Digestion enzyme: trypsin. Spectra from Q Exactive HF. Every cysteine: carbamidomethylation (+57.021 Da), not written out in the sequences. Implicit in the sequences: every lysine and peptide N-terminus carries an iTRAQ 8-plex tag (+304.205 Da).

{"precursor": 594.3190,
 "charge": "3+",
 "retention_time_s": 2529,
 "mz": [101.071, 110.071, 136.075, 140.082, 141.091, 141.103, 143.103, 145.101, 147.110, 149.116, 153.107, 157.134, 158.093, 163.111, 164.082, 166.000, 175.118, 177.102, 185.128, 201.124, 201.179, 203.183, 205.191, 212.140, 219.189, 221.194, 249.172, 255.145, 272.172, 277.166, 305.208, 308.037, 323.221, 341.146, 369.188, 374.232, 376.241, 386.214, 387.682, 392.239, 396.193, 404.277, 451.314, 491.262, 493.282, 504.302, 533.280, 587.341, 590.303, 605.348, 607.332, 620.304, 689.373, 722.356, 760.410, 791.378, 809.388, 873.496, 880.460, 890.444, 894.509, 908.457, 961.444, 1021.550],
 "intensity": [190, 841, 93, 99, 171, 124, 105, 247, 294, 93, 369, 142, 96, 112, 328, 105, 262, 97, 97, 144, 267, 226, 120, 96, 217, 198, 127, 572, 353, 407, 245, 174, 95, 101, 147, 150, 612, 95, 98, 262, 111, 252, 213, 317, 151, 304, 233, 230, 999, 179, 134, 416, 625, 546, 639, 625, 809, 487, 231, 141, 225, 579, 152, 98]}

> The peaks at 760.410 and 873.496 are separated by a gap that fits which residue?
Observed difference: 113.086. Matching residue: leucine or isoleucine (L/I). Residue mass: 113.084.

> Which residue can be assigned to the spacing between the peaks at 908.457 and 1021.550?
A difference of 113.093 is observed; it matches leucine or isoleucine (L/I), residue mass 113.084.

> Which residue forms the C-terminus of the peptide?
Arginine, symbol R.

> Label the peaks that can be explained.
590.303 y5, 809.388 b5, 760.410 y7, 689.373 y6, 791.378 b5-H2O, 908.457 b6, 255.145 y2-NH3, 722.356 b4, 873.496 y8, 272.172 y2, 392.239 b1, 175.118 y1, 533.280 y4, 880.460 a6, 369.188 y3-NH3, 157.134 int LA-CO, 890.444 b6-H2O, 607.332 b3, 1021.550 b7, 185.128 int LA, 158.093 y1-NH3, 386.214 y3

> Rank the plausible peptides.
{"STNDSVLAVGFNPR": "confident"}

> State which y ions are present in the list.
y1, y2, y3, y4, y5, y6, y7 and y8.

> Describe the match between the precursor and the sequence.
theoretical_mz=594.3213; error=-4.0 ppm.

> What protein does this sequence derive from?
Echinoderm microtubule-associated protein-like 3 (EML3, A0A452FJ58), residues 403 to 416; it is shared, with other genes numbering 1.

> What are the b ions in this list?
b1, b3, b4, b5, b6 and b7.